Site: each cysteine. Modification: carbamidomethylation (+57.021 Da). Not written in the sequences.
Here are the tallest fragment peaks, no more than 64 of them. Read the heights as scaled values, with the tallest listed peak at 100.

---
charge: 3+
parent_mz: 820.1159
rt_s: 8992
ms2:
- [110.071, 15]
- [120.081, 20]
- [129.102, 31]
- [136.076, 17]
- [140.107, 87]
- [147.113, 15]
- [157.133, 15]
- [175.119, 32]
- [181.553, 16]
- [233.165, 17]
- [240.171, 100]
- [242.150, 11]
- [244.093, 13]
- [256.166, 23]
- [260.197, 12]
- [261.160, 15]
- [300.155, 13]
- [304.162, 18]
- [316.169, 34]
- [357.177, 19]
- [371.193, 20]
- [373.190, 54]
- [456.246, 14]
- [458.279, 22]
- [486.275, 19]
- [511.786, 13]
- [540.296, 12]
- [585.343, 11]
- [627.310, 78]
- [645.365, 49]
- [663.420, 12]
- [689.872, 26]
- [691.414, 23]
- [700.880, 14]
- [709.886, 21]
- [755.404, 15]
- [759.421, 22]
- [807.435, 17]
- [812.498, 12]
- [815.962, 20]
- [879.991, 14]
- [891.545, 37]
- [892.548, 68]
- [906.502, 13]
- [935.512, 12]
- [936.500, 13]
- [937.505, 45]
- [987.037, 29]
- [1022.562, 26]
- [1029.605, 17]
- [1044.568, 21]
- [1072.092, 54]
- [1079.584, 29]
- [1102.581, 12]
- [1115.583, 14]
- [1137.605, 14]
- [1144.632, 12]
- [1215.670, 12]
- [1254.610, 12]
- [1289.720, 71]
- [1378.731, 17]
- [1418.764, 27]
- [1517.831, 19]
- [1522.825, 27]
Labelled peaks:
a1 157.133
y1 175.119
int. QL 242.150
int. DQ 244.093
y2 304.162
b2 316.169
int. DQL 357.177
b3 373.190
int. LVDQ 456.246
a4 458.279
b4 486.275
y9++ 511.786
y10++ 540.296
b5 585.343
y5 627.310
y12++ 645.365
y13-H2O++ 700.880
y13++ 709.886
y6 755.404
y14++ 759.421
y15++ 815.962
y16++ 879.991
y17++ 937.505
y18++ 987.037
y9 1022.562
y20++ 1072.092
y10 1079.584
y21++ 1137.605
y12 1289.720
y13 1418.764
y14 1517.831
Candidate: K(prop)MGLVDQLVEPLGPGLKPPEER 90%
Mods: propionylation on K1
Precursor error: -1.7 ppm
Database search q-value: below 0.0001
Protein match: Trifunctional enzyme subunit alpha, mitochondrial (HADHA, P40939)
Order not shown by the fragments: P11-L12, P14-L16, P18-E20

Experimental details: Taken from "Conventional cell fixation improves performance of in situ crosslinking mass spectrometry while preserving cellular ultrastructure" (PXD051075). Species listed for the study: Escherichia coli and Homo sapiens. The study tests whether pre-fixing cells with 4% formaldehyde, optionally followed by Triton X-100 permeabilization, preserves cell structure and improves in situ protein labeling and crosslinking for crosslinking mass spectrometry. These runs are monovalent NHS-ester labeling experiments in A549 lung carcinoma cells, comparing live cells with formaldehyde-fixed and fixed plus permeabilized cells, to measure the percent of the proteome labeled. Conditions of this sample: strain: A549; material: cells; treatment: 4% formaldehyde fixation; dose: 1 mM labeling reagent; time: 30 min labeling; medium: Ham's F-12K with 10% FBS. Cleaved with trypsin. Note that the data were acquired on Orbitrap Eclipse with HCD fragmentation.